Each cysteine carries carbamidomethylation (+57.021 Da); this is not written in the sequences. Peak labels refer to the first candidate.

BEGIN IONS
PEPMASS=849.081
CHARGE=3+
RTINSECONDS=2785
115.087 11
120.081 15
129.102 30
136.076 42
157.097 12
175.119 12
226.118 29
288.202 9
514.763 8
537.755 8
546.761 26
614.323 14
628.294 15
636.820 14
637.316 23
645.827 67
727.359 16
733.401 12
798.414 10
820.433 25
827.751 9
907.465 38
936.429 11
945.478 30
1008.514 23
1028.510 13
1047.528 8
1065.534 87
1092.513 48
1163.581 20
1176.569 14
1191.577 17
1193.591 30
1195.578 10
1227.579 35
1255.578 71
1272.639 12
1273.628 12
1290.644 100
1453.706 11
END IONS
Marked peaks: none
Sequence: no confident match
Precursor neutral mass: 2544.221 Da

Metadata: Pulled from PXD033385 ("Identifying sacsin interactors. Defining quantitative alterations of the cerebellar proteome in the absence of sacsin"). Species in the dataset: Homo sapiens and Mus musculus. Proteins were cut into peptides with trypsin. The data were collected using HCD fragmentation.